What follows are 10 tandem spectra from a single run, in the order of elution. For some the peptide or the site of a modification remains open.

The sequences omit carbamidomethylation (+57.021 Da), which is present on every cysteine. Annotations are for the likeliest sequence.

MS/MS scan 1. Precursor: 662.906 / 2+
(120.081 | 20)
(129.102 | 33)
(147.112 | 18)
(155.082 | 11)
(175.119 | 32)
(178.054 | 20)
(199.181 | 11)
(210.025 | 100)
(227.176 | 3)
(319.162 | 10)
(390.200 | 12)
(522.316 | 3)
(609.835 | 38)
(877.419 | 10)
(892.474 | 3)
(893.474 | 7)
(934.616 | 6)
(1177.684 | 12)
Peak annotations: 147.112 is y1 +K | 319.162 is y3 +GD | 390.200 is y4 +A | 227.176 is b2 +LI | 934.616 is b8 | 1177.684 is b11 +AGD | 129.102 is y1-H2O | 199.181 is a2
Candidates:
1. LIERPILVAGDK selected as M+1 - 90%

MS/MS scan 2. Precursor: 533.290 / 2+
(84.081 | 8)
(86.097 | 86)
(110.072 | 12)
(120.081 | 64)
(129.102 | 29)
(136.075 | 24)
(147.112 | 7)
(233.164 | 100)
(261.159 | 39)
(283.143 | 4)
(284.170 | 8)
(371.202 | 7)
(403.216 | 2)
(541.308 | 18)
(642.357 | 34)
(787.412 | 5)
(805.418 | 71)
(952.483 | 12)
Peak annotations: 147.112 is y1 +K | 284.170 is y2 +H | 371.202 is y3 +S | 541.308 is y5 +GL | 642.357 is y6 +T | 805.418 is y7 +Y | 403.216 is y7++ | 952.483 is y8 +F | 261.159 is b2 +LF | 129.102 is y1-H2O | 787.412 is y7-H2O | 233.164 is a2 | 84.081 is imm(K-NH3) | 86.097 is imm(L/I) | 110.072 is imm(H) | 120.081 is imm(F) | 136.075 is imm(Y)
Candidates:
1. LFYTGLSHK - 99%

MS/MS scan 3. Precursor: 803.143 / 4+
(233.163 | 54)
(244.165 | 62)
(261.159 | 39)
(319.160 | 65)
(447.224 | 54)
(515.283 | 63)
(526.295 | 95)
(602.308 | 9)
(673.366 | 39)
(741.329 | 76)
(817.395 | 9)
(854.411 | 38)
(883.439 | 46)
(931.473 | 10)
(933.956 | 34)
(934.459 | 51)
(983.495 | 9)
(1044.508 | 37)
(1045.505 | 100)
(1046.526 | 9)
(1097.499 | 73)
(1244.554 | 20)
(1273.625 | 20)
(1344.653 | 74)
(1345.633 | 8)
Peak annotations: 319.160 is y3 +N[Deamidated]GK | 515.283 is y5 +PV | 602.308 is y6 +S | 817.395 is y8 +NT | 883.439 is y16++ | 933.956 is y17++ +T | 983.495 is y18++ +V | 741.329 is b6 | 854.411 is b7 +I | 1097.499 is b10 +GGE | 1244.554 is b11 +F | 673.366 is int(PVKGQY) | 934.459 is y17++ isotope
Candidates:
1. SRYGNYIGGEFVTPVKGQYFENTSPVN[Deamidated]GK - 85%

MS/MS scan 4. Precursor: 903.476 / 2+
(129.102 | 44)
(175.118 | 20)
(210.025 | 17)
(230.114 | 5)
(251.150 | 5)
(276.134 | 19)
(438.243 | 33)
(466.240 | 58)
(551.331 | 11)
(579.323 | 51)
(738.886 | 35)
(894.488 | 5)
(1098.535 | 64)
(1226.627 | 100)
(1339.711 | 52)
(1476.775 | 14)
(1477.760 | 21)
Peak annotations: 175.118 is y1 +R | 1098.535 is y9 | 1226.627 is y10 +K | 1339.711 is y11 +I | 1476.775 is y12 +H | 738.886 is y12++ | 230.114 is b3 +GAT | 466.240 is b5 +VH | 579.323 is b6 +I | 438.243 is b9-H2O++ | 551.331 is a6 | 251.150 is int(HI) | 276.134 is int(AFG)
Candidates:
1. GATVHIKGEYAFGWLR selected as M+1 - 90%

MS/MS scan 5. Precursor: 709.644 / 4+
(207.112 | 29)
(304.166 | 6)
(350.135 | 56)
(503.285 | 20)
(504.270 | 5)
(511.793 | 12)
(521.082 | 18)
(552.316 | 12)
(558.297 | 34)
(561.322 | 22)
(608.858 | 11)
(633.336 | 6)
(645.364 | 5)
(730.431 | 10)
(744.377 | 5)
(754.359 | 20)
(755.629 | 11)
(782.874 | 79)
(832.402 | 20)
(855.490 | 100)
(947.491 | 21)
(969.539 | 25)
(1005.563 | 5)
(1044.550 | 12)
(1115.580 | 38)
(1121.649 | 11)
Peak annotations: 633.336 is y5 | 947.491 is y8 +SQV | 1115.580 is y10 +PA | 558.297 is y10++ | 744.377 is y14++ | 645.364 is y25++++ | 511.793 is b10++ | 1121.649 is b11 +V | 561.322 is b11++ | 1005.563 is b10-NH3 | 503.285 is b10-NH3++ | 552.316 is b11-H2O++ | 608.858 is b12-H2O++
Candidates:
1. QQGLRTPGLAVILVGTDPASQVYVSHK selected as M+1 - 60%

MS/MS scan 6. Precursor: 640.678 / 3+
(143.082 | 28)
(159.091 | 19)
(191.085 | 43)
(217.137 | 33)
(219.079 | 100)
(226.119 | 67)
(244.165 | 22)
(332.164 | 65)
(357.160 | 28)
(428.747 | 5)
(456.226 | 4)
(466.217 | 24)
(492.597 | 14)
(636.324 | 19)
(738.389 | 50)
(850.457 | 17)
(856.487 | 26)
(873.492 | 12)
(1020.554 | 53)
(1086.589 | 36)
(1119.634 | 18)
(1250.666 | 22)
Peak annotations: 466.217 is y4 | 636.324 is y6 +AV | 850.457 is y8 +TI | 1020.554 is y10 +GL | 1119.634 is y11 +V | 1250.666 is y12 +M | 738.389 is y14++ +PQ | 219.079 is b2 +SM | 332.164 is b3 +I | 191.085 is a2 | 226.119 is int(PQ) | 357.160 is int(PQM) | 456.226 is int(PQMV)
Candidates:
1. SMILPQMVGLTIAVHN[Ammonia-loss]GR - 70%

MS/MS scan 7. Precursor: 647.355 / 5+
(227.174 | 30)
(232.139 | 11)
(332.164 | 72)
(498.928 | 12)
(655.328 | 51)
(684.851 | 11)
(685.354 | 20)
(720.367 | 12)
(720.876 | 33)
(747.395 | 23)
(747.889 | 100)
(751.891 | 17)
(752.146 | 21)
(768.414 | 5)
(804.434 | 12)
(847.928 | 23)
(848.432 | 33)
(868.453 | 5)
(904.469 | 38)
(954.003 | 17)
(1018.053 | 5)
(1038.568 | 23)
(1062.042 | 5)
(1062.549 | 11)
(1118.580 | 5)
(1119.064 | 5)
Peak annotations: 655.328 is y5 | 768.414 is y6 +L | 847.928 is y14++ | 904.469 is y15++ +L | 954.003 is y16++ +V | 227.174 is b2 +LL | 848.432 is y14++ isotope
Candidates:
1. LLLEEREQLAQVLNIARDEDLLSQQHR selected as M+3 - 90%

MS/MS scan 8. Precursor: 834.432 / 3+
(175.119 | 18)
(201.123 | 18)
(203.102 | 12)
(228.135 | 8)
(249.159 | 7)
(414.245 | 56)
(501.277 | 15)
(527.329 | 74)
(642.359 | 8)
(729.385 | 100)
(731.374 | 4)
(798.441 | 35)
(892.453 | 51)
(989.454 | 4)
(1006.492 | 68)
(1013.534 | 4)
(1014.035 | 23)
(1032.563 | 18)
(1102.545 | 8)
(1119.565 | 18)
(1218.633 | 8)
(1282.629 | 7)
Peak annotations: 175.119 is y1 +R | 414.245 is y4 +PAA | 527.329 is y5 +L | 642.359 is y6 +D | 729.385 is y7 +S | 892.453 is y8 +Y | 1006.492 is y9 +N | 1119.565 is y10 +L | 1282.629 is y11 +Y | 1032.563 is b10 | 1218.633 is b11 +W | 989.454 is y9-NH3 | 1102.545 is y10-NH3 | 201.123 is int(IS) | 228.135 is int(NL)
Candidates:
1. LGTGLYISNLWYLNYSDLPAAR selected as M+1 - 90%

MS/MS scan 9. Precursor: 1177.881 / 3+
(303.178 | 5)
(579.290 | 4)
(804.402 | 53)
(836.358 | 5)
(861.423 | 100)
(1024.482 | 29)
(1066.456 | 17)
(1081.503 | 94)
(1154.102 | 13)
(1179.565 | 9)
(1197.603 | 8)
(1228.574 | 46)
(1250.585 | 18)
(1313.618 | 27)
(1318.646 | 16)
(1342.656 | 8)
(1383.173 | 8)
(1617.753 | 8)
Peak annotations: 303.178 is y3 +GAR | 579.290 is y5 +FE | 804.402 is y8 +PGA | 861.423 is y9 +G | 1024.482 is y10 +Y | 1081.503 is y11 +G | 1228.574 is y12 +F | 1313.618 is b13
Candidates:
1. GQSPLMALNCAGLPESMAETELFGYGPGAFEGAR selected as M+3 - 50%
2. GQAPLM[Oxidation]ALNCAGLPESMAETELFGYGPGAFEGAR selected as M+3 - 5%
More than one sequence is compatible with the scan.

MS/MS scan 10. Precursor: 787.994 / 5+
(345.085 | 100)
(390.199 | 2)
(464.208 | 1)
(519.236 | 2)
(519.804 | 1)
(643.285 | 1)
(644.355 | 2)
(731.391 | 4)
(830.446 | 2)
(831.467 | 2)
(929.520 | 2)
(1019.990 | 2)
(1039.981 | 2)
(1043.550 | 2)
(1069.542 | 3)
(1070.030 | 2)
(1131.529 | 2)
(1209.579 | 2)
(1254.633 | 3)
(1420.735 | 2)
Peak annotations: 390.199 is y4 | 519.236 is y5 +E | 731.391 is y7 +LV | 830.446 is y8 +V | 929.520 is y9 +V | 1043.550 is y10 +N | 1420.735 is y13 +TEF
Candidates:
1. AMEETFGVTAAVAAAGPAAAAAVVEEQTEFNVVLVEAGDK selected as M+2 - 60%

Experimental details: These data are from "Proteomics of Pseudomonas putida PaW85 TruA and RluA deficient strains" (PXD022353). The biological source of the sample is Pseudomonas putida KT2440. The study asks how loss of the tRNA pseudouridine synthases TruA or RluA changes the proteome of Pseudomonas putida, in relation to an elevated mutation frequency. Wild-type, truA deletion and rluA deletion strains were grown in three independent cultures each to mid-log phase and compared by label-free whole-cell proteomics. Conditions of this sample: strain: PaW85 (KT2440 isogenic); material: whole cells; genotype: wild type; medium: M9 glucose + casamino acids; time: mid-log phase. Protein cleavage by trypsin. The measurements were made on LTQ Orbitrap XL.